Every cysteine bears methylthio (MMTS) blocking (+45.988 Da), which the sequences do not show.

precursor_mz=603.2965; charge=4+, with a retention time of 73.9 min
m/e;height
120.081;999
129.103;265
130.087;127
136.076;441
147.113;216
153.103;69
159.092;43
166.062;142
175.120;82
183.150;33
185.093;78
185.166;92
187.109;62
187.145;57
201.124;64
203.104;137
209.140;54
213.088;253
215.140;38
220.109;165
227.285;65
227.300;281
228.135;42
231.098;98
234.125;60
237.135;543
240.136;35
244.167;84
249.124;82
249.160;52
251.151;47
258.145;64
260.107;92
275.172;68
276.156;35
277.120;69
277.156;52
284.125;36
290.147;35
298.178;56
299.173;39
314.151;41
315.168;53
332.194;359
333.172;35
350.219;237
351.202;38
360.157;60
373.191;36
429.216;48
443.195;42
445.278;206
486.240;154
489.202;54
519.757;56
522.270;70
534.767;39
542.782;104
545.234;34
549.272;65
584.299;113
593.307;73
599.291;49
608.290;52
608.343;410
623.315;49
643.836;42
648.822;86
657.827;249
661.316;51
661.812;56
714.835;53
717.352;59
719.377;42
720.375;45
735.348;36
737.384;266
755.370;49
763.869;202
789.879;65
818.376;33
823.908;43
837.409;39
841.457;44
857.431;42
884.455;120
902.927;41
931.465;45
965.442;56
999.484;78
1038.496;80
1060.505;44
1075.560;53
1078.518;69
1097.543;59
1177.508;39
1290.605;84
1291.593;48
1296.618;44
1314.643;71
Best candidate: VHLGDTPHNLTEPDFEYLGQK
P(correct): 99%
PTMs: none | Calculated mass: 2409.1601 Da | Mass error: -1.3 ppm | Matched intensity: 69% | Bonds covered: 18 of 20 | From protein: Protein SUPPRESSOR OF K(+) TRANSPORT GROWTH DEFECT 1 (SKD1, Q9ZNT0) | Position in protein: 310-330 | Protein's organism: Arabidopsis thaliana | Order not shown by the fragments: V1-H2, G4-D5
Annotation: y1 (147.113), y2 (275.172), y3 (332.194), y4 (445.278), y5 (608.343), y6 (737.384), y7 (884.455), y8 (999.484), b2 (237.135), b3 (350.219), b5 (522.270), b6 (623.315), b7 (720.375), b8 (857.431), b8++ (429.216), b9++ (486.240), b10++ (542.782), b11++ (593.307), b12 (1314.643), b12++ (657.827), b14++ (763.869), b15++ (837.409), y1-H2O (129.103), y1-NH3 (130.087), y2-NH3 (258.145), y3-NH3 (315.168), y6-H2O (719.377), y9-H2O (1078.518), b11-H2O++ (584.299), b12-H2O++ (648.822), a2 (209.140), int(PD-CO) (185.093), int(LT-CO) (187.145), int(TE-CO) (203.104), int(PD) (213.088), int(LT) (215.140), int(NL) (228.135), int(TE) (231.098), int(FE-CO) (249.124), int(YL-CO) (249.160), int(HL) (251.151), int(FE) (277.120), int(YL) (277.156), int(LGQ) (299.173), int(PDF) (360.157), int(EPDF) (489.202), imm F (120.081), imm Y (136.076)

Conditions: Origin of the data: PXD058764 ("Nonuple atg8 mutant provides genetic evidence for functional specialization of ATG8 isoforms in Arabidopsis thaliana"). The material is from Arabidopsis thaliana. Digested with trypsin. Fragmentation by HCD; spectra measured on Orbitrap Exploris 480.